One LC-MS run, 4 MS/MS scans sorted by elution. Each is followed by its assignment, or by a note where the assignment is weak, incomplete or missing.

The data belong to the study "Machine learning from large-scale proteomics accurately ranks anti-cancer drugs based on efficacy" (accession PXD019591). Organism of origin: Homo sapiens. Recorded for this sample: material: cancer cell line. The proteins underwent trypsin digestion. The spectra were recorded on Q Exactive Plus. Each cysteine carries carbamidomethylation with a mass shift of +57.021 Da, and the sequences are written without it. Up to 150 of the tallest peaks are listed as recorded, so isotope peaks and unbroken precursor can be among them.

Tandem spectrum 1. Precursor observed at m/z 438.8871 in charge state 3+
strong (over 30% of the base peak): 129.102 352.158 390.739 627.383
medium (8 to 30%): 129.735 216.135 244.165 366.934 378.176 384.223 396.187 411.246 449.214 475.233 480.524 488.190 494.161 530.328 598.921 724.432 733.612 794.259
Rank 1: TS[+79.9663]PGAPPPASKPK, probability 80% or T[+79.9663]SPGAPPPASKPK, probability 10%
Protein: Iroquois-class homeodomain protein IRX-2 (IRX2, Q9BZI1)
Fragment assignments (top candidate):
| m/z | ion |
|---|---|
| 627.383 | y6 |
| 129.102 | y1-H2O |
| 494.161 | b5 |
| 530.328 | y5 |
| 396.187 | b5-H3PO4 |
| 244.165 | y2 |
| 384.223 | int. PASK |
| 724.432 | y7 |
| 411.246 | y8++ |

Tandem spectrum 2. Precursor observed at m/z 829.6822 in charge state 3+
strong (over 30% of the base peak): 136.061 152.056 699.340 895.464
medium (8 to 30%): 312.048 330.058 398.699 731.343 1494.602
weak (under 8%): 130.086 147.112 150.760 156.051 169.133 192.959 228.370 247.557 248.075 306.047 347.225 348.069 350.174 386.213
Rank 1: RPTETNPVTSNS[+79.9663]DEECNETVK, probability 35% or RPTETNPVTS[+79.9663]NSDEECNETVK, probability 35% or RPTETNPVT[+79.9663]SNSDEECNETVK, probability 15%
Protein: Transcriptional regulator ATRX (ATRX, P46100)
Fragment assignments (top candidate):
| m/z | ion |
|---|---|
| 699.340 | b6 |
| 895.464 | b8 |
| 398.699 | b7++ |
| 1494.602 | y13-H3PO4 |
| 347.225 | y3 |
| 147.112 | y1 |
| 350.174 | b6++ |
| 130.086 | y1-NH3 |

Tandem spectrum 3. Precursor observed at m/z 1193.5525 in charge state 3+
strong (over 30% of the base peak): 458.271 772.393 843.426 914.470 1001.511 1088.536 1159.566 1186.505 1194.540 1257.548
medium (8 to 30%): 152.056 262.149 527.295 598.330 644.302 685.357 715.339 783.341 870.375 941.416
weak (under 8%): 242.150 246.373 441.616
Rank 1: INKTS[+79.9663]PVTASDPAGPSYAAATLQASSAASSAS[+79.9663]PVSR, probability 45% or INKTSPVTAS[+79.9663]DPAGPSYAAATLQASSAASSAS[+79.9663]PVSR, probability 15% or INKT[+79.9663]SPVTASDPAGPSYAAATLQASSAASSAS[+79.9663]PVSR, probability 5% or INKTSPVT[+79.9663]ASDPAGPSYAAATLQASSAASSAS[+79.9663]PVSR, probability 5%
Fragment assignments (top candidate):
| m/z | ion |
|---|---|
| 458.271 | y4 |
| 1088.536 | y12-H3PO4 |
| 772.393 | y8-H3PO4 |
| 1159.566 | y13-H3PO4 |
| 1186.505 | y12 |
| 843.426 | y9-H3PO4 |
| 1257.548 | y13 |
| 1001.511 | y11-H3PO4 |
| 914.470 | y10-H3PO4 |
| 262.149 | y2 |
| 783.341 | y7 |
| 870.375 | y8 |
| 685.357 | y7-H3PO4 |
| 941.416 | y9 |
| 598.330 | y6-H3PO4 |
| 527.295 | y5-H3PO4 |
| 242.150 | int. LQ |

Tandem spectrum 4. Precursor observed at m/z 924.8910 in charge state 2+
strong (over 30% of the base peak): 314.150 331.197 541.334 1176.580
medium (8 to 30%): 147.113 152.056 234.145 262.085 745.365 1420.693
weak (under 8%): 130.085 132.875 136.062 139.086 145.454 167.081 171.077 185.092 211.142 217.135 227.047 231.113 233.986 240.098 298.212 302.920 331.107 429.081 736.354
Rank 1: TCS[+79.9663]PFTEEFEPLPSK, probability 99%
Monoisotopic mass: 1847.7689 Da; Bonds covered: 7 of 14; Protein: Grainyhead-like protein 3 homolog (GRHL3, Q8TE85)
Fragment assignments:
| m/z | ion |
|---|---|
| 331.197 | y3 |
| 1176.580 | y10 |
| 541.334 | y5 |
| 262.085 | b2 |
| 745.365 | y13-H3PO4++ |
| 1420.693 | y12 |
| 234.145 | y2 |
| 147.113 | y1 |
| 331.107 | b3-H3PO4 |
| 429.081 | b3 |
| 130.085 | y1-NH3 |
| 211.142 | int. PL |
| 167.081 | int. PS-H2O |
| 185.092 | int. PS |